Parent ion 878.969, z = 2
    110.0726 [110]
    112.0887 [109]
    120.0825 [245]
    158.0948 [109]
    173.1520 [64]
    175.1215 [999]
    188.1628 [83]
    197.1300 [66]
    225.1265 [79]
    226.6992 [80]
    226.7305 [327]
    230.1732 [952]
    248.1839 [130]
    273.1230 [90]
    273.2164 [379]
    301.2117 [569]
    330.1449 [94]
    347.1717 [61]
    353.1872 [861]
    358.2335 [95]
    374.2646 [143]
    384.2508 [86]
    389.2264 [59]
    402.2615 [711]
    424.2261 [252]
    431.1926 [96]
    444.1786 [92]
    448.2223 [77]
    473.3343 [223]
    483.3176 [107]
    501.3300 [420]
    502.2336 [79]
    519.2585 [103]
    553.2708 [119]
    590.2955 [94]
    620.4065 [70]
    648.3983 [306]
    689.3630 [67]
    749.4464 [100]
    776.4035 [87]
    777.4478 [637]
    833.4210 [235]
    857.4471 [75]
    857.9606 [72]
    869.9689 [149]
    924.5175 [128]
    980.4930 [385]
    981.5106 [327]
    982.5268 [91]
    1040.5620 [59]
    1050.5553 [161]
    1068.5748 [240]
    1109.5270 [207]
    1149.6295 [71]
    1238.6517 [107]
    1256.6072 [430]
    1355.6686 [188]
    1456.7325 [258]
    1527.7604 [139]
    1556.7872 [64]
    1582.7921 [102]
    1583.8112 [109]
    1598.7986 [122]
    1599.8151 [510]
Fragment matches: 175.1215 = y1, 347.1717 = y3, 448.2223 = y4, 519.2585 = y5, 590.2955 = y6, 689.3630 = y7, 776.4035 = y8, 833.4210 = y9, 980.4930 = y10, 1109.5270 = y11, 1256.6072 = y12, 1355.6686 = y13, 1456.7325 = y14, 301.2117 = b1, 402.2615 = b2, 501.3300 = b3, 648.3983 = b4, 777.4478 = b5, 924.5175 = b6, 1068.5748 = b8, 1582.7921 = b14, 158.0948 = y1-NH3, 273.1230 = y2-NH3, 330.1449 = y3-NH3, 431.1926 = y4-NH3, 502.2336 = y5-NH3, 384.2508 = b2-H2O, 483.3176 = b3-H2O, 1050.5553 = b8-H2O, 1149.6295 = b9-H2O, 273.2164 = a1, 374.2646 = a2, 473.3343 = a3, 620.4065 = a4, 749.4464 = a5, 1040.5620 = a8, 869.9689 = precursor-H2O²⁺, 112.0887 = Imm-R-NH3, 120.0825 = Imm-F, 230.1732 = whole tag, 981.5106 = y10 13C, 982.5268 = y10 13C2, 1583.8112 = b14 13C
Peptide candidates: {"[+229.1629]-ATVFEFGSVAATGDR": 0.99}
Modifications: a TMT 6/10/11-plex tag on the N-terminus
Formula: C75[13C]4H122N19[15N]O25
Explained intensity: 74%
Bonds covered: 13 of 14

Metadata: Species of origin: Arabidopsis thaliana. Experimental condition: material: whole seedlings. Protease for the digest: trypsin. The peptide ions were fragmented by HCD; the mass spectrometer was Q Exactive.